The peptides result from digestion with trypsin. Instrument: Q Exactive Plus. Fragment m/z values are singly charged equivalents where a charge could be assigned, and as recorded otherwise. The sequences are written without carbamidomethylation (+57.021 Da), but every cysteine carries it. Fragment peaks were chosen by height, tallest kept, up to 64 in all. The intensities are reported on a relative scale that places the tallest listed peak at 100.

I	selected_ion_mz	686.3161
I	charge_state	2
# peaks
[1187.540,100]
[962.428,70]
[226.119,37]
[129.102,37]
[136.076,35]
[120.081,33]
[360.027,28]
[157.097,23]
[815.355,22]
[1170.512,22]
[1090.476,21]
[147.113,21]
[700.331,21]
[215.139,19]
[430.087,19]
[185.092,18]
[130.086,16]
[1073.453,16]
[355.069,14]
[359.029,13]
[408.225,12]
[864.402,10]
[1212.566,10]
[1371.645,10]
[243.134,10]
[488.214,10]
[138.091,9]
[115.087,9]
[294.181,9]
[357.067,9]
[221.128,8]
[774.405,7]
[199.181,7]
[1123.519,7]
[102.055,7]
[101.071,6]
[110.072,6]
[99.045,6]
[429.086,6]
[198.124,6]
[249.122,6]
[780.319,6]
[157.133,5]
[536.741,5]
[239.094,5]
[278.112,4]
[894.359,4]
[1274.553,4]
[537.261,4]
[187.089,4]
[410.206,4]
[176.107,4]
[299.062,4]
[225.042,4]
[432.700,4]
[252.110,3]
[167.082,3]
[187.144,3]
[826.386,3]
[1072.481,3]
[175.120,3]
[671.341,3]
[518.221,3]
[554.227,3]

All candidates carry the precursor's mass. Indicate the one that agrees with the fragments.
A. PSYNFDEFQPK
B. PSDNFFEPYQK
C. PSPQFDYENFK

Final answer: C, PSPQFDYENFK. A count of matched b and y ions gives 4 for A, 4 for B and 12 for C.

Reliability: 99%
Matched peaks: 101.071: imm(Q), 102.055: imm(E), 120.081: imm(F), 129.102: y1-H2O, 130.086: y1-NH3, 136.076: imm(Y), 147.113: y1, 157.097: a2, 167.082: b2-H2O, 185.092: b2, 198.124: int(PQ-CO), 226.119: int(PQ), 294.181: y2, 408.225: y3, 410.206: b4, 488.214: int(PQFD), 536.741: y8-H2O++, 537.261: y4, 554.227: int(QFDY), 700.331: y5, 780.319: int(PQFDYE), 815.355: y6, 962.428: y7, 1072.481: y8-H2O, 1073.453: y8-NH3, 1090.476: y8, 1170.512: y9-NH3, 1187.540: y9, 1274.553: y10